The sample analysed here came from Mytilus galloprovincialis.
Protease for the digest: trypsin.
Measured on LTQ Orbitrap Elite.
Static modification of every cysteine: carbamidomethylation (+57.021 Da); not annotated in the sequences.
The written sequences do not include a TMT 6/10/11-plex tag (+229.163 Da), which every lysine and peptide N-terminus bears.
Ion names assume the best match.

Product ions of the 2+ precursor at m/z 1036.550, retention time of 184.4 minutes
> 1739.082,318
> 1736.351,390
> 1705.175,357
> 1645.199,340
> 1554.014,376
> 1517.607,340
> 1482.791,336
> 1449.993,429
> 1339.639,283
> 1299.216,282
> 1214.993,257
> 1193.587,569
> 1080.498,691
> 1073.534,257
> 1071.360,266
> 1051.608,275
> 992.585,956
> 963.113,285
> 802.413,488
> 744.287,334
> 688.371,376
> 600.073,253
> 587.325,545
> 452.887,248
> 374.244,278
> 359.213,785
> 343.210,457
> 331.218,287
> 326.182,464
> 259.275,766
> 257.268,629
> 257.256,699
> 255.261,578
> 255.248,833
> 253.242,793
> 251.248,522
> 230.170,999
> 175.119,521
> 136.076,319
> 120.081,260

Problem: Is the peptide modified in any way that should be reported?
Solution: Negative.

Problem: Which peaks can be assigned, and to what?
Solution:
175.119 → y1
343.210 → y3
992.585 → y8
359.213 → b1
587.325 → b3
688.371 → b4
802.413 → b5
1080.498 → b7
1193.587 → b8
326.182 → y3-NH3
331.218 → a1
374.244 → internal-LLF
120.081 → imm(F)
136.076 → imm(Y)
230.170 → tag ion

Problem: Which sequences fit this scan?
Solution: ELDTNYDLLFYLPAR
Confidence: secure
Alternative assignments: none found

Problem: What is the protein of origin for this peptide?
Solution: Uncharacterized protein (MGAL_10B058600, A0A8B6F3H4), residues 292 to 306.

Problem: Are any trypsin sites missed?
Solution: No missed sites.

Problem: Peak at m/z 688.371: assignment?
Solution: The identity of the m/z 688.371 peak is b4: the first 4 residues (ELDT), charge 1+.

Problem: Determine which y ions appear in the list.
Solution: y1, y3 and y8.